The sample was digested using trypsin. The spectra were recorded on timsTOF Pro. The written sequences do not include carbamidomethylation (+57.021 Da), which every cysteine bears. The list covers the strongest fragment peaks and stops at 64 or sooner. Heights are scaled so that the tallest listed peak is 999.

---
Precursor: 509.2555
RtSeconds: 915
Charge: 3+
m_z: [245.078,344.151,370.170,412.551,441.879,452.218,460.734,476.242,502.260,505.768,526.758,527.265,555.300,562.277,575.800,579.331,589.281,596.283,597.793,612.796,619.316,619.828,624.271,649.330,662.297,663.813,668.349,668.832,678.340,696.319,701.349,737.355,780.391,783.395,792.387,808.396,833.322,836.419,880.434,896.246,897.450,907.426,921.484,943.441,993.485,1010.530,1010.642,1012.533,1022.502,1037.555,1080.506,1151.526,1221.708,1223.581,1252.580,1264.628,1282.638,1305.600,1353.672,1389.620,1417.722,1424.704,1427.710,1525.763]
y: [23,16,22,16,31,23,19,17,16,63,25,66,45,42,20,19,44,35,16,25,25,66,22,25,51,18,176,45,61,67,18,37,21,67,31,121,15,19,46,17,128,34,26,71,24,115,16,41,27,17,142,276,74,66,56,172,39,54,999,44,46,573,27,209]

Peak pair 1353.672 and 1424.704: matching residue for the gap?
The difference is 71.032, which corresponds to alanine (A), residue mass 71.037.

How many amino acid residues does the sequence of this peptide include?
It has 14 residues.

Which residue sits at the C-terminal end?
A = alanine.

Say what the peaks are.
783.395 -> y7, 897.450 -> y8 +N, 1010.530 -> y9 +I, 505.768 -> y9 2+, 555.300 -> y10 2+ +V, 619.828 -> y11 2+ +E, 1353.672 -> y12 +D, 1424.704 -> y13 +A, 1252.580 -> b11, 993.485 -> y9-NH3, 668.832 -> y12-NH3 2+, 1305.600 -> b12-H2O, 245.078 -> DE internal

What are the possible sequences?
TADEVINDKEHALA 0.99

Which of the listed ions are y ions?
y7, y8, y9, y10, y11, y12 and y13.